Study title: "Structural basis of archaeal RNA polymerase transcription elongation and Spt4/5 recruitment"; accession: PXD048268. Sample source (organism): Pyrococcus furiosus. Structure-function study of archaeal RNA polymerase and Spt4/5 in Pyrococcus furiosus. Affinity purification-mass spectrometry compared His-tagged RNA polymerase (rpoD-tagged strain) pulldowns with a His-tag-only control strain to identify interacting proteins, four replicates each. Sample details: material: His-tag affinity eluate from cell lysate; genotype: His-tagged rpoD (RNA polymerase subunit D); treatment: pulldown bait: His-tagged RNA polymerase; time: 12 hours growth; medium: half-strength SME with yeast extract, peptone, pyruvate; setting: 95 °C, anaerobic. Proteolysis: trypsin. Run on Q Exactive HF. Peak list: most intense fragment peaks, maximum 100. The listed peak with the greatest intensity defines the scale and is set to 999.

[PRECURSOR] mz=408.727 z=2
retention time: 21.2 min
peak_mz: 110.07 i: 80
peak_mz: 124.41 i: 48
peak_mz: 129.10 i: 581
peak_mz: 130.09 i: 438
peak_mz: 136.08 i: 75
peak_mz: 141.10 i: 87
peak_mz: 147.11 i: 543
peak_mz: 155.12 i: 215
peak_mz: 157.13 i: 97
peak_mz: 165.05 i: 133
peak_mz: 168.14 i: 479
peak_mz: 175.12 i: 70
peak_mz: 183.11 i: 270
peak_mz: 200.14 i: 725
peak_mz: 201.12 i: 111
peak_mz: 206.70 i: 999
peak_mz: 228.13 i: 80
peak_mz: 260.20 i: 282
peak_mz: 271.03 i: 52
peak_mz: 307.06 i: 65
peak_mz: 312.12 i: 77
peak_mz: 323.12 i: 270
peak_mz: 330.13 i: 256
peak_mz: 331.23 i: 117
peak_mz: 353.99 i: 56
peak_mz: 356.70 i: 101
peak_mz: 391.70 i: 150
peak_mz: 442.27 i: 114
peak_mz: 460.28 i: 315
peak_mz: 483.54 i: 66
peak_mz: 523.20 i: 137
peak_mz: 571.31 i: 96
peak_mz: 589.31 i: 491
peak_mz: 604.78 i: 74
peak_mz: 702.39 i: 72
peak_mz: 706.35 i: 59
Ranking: {"NLEEAIK": "95%"}
Modifications: none | Calculated monoisotopic mass: 815.4389 Da | Matched intensity: 53% | Measured neutral mass: 815.439 Da | Residues the ladder does not order: none
What each peak is: 129.10 (y(1)-18), 130.09 (y(1)-17), 147.11 (y(1)), 200.14 (a(2)), 228.13 (b(2)), 260.20 (y(2)), 312.12 (internal-EEA-18), 330.13 (internal-EEA), 331.23 (y(3)), 442.27 (y(4)-18), 460.28 (y(4)), 571.31 (y(5)-18), 589.31 (y(5)), 702.39 (y(6))